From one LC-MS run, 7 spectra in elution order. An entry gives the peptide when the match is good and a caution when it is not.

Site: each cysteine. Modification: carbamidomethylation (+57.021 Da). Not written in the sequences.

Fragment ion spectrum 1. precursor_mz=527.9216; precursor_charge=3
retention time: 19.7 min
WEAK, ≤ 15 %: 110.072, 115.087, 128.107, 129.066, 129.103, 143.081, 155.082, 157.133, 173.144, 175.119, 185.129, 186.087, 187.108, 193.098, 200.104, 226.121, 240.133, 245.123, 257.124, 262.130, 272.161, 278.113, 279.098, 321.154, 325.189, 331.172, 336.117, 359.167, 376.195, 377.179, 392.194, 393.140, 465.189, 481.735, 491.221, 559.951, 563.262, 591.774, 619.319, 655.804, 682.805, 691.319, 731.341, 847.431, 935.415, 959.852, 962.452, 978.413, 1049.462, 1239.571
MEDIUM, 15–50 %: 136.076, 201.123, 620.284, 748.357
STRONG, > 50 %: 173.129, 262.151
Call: SLAAGGYDVEKNN(deam)SR, probable
Share of listed intensity explained: 90% | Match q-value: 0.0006
Fragment ions:
AA-CO internal: 115.087
AG internal: 129.066
Imm-Y: 136.076
AA internal: 143.081
LA-CO internal: 157.133
a2: 173.129
y1: 175.119
LA internal: 185.129
AGG internal: 186.087
AAG internal: 200.104
b2: 201.123
y2-NH3: 245.123
AAGG internal: 257.124
y2: 262.151
b3: 272.161
GGY internal: 278.113
YD internal: 279.098
b4-H2O: 325.189
GYD internal: 336.117
y3-H2O: 359.167
y3: 377.179
GGYD internal: 393.140
y8^2+: 481.735
y4: 491.221
y9^2+: 563.262
y10^2+: 591.774
y5: 619.319
y11^2+: 620.284
y12^2+: 655.804
y13-NH3^2+: 682.805
y13^2+: 691.319
y6-NH3: 731.341
y6: 748.357
y7: 847.431
y8: 962.452
y11: 1239.571

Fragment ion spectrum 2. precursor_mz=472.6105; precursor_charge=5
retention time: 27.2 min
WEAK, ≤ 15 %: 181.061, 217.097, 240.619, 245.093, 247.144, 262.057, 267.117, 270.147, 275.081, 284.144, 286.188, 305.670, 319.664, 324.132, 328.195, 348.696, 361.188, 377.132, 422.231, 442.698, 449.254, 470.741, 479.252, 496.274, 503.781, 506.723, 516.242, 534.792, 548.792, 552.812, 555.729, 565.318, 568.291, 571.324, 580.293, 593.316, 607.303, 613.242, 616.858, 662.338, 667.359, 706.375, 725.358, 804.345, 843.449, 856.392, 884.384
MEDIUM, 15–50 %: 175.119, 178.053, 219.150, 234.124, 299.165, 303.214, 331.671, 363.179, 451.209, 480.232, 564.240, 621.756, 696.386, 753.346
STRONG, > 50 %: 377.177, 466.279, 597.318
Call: DAHRLCMQDDCNFVMYKR, likely
Fragment ions:
y1: 175.119
FV-CO internal: 219.150
b4^2+: 240.619
FV internal: 247.144
CN internal: 275.081
y2-NH3: 286.188
y4^2+: 299.165
y2: 303.214
b3: 324.132
y5^2+: 348.696
NFV internal: 361.188
b6^2+: 377.177
y6^2+: 422.231
b7^2+: 442.698
y3-NH3: 449.254
y3: 466.279
y7-NH3^2+: 470.741
y7^2+: 479.252
b4: 480.232
b8^2+: 506.723
b9-NH3^2+: 555.729
b9^2+: 564.240
a5: 565.318
y4-NH3: 580.293
b5: 593.316
y4: 597.318
b10-NH3^2+: 613.242
b10^2+: 621.756
y5: 696.386
b6: 753.346
y6: 843.449
a7: 856.392
b7: 884.384

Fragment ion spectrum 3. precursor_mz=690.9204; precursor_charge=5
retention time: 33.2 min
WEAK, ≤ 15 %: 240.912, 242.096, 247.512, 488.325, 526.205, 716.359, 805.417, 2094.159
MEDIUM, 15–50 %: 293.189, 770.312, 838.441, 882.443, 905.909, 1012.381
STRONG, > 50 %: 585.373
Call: NDEQCHLDPDGKYTEDTRQDYPSVPTLVR selected as M+2, possible
Fragment ions:
y5^2+: 293.189
y4: 488.325
CHLD internal: 526.205
y5: 585.373
b8: 1012.381

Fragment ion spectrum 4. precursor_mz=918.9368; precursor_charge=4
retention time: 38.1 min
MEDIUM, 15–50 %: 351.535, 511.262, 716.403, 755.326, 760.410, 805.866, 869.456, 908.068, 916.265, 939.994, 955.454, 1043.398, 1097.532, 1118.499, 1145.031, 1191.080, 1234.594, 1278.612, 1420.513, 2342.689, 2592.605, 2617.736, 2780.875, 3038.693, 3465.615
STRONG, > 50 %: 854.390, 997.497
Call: SRCFGFVTYSSGEEADAAMAARPHVVDGTNVELK selected as M+1, possible
Fragment ions:
b6: 755.326
y7: 760.410
b7: 854.390
y18^2+: 939.994
b8: 955.454
y19^2+: 997.497
y21^2+: 1097.532
b9: 1118.499

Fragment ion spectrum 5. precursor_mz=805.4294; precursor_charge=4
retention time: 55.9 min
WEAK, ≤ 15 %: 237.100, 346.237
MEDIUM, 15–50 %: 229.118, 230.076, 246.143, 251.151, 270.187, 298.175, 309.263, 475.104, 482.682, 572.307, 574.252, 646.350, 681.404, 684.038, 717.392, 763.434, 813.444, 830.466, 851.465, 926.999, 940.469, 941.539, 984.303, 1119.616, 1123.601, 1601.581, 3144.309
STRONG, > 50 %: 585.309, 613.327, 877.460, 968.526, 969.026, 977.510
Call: IRDLDSIKHLGIYNDVTLTSVEIDNFNI selected as M+1, probable
Share of listed intensity explained: 60% | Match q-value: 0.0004
Fragment ions:
y2-NH3: 229.118
ND internal: 230.076
y2: 246.143
HL internal: 251.151
b2: 270.187
b15^3+: 585.309
b5: 613.327
b12^2+: 681.404
b7: 813.444
b15^2+: 877.460
b16^2+: 926.999
b8: 941.539
b17-H2O^2+: 968.526
b17-NH3^2+: 969.026
b17^2+: 977.510

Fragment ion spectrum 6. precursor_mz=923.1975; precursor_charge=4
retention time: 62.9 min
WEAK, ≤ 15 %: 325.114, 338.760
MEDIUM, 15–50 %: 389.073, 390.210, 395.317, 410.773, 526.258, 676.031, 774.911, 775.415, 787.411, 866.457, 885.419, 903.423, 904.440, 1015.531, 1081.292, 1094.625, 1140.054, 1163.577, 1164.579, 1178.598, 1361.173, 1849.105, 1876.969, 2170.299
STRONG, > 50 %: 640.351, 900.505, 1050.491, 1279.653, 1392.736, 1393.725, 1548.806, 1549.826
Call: TPKTEVCSFIMDDDTATGAVGVLTYDLFHIQSR selected as M+2, probable
Share of listed intensity explained: 64% | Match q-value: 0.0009
Fragment ions:
y3: 390.210
y5: 640.351
y13^2+: 774.911
y13^2+ isotope: 775.415
y6: 787.411
b8-H2O: 885.419
y7: 900.505
b8: 903.423
y8: 1015.531
b9: 1050.491
y21^2+: 1140.054
b10: 1163.577
b10 isotope: 1164.579
y9: 1178.598
y10: 1279.653
y11: 1392.736
y13: 1548.806
y17: 1876.969

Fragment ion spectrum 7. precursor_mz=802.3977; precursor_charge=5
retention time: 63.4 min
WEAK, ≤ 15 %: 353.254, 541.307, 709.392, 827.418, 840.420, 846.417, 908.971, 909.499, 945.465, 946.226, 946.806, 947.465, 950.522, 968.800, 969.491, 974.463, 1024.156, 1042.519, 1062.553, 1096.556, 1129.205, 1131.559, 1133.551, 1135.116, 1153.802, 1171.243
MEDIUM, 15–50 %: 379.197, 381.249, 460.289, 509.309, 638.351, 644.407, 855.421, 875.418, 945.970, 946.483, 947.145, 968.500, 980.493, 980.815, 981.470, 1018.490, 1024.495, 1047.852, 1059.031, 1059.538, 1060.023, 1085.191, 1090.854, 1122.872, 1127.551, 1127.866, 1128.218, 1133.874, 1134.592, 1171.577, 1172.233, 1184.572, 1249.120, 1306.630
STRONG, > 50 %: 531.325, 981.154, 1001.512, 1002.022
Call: VEPAVLQEAMTNLDKN(deam)HDGEINFREFSMFLATLAR, unlikely; else VEPAVLQEAMTNLDKNHDGEIN(deam)FREFSMFLATLAR, unlikely; else VEPAVLQEAMTN(deam)LDKNHDGEINFREFSMFLATLAR, unlikely
Fragment ions, taking the likeliest candidate:
b4-H2O: 379.197
PAVL internal: 381.249
y4: 460.289
PAVLQ internal: 509.309
y5: 531.325
PAVLQE internal: 638.351
y6: 644.407
y24^3+: 947.145
y25^3+: 980.815
y25^3+ isotope: 981.154
y17^2+: 1001.512
y17^2+ isotope: 1002.022
y26^3+: 1024.495
y18^2+: 1059.031
y18^2+ isotope: 1059.538
y19^2+: 1127.551
y29^3+: 1133.874
y30^3+: 1171.577
y21^2+: 1249.120
y22^2+: 1306.630

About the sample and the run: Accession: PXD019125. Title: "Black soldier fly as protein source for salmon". Organism: Salmo salar. Skin mucus soluble protein (20 µg in PBS, pH 8 with ammonium bicarbonate) digested with trypsin overnight; nanoLC (Ultimate 3000) coupled to Q Exactive LC-MS/MS; MaxQuant label-free (MaxLFQ) quantification against salmon proteome. The sample: material: skin mucus; time: 7 weeks of feeding. Enzymatic digestion was performed using trypsin. Recorded with HCD fragmentation (instrument: Q Exactive).